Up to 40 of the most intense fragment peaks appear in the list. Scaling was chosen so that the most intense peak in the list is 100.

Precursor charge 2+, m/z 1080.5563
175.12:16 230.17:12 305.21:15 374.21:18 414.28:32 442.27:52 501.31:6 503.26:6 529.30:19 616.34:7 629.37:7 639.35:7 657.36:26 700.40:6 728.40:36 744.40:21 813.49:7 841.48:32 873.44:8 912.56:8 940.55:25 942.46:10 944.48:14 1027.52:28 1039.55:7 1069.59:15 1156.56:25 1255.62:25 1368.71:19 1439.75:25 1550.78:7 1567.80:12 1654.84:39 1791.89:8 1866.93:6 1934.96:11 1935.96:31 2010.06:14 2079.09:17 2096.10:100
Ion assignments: y1 at 175.12, y3 at 374.21, y4 at 503.26, y5 at 616.34, y6 at 744.40, y7 at 873.44, y8 at 944.48, b1 at 442.27, b2 at 529.30, b3 at 657.36, b4 at 728.40, b5 at 841.48, b6 at 940.55, b7 at 1069.59, y9-CH4SO at 1027.52, y10-CH4SO at 1156.56, y11-CH4SO at 1255.62, y12-CH4SO at 1368.71, y13-CH4SO at 1439.75, y14-CH4SO at 1567.80, y15-CH4SO at 1654.84, b3-H2O at 639.35, a1 at 414.28, a2 at 501.31, a3 at 629.37, a4 at 700.40, a5 at 813.49, a6 at 912.56, intact tag at 305.21
Shortlist:
* [+304.2071]-HSQALVEM[+15.9949]AEQLEQAR 0.99
Elemental formula: C84[13C]7H151N25[15N]2O31S
Monoisotopic mass: 2159.0966 Da
Explained intensity: 72%
Cleavages seen: 14 of 15
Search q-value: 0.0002
Species: Mus musculus
Observed mass: 2159.098 Da
Order not shown by the fragments: Q14-A15

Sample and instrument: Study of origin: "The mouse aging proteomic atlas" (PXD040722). Taxon: Mus musculus. Sample conditions: strain: C57BL/6J; genotype: wild type; mixed in run: ages 6, 15, 24 and 30 months. Digestion of the proteins employed trypsin. MS used: Orbitrap Fusion Lumos.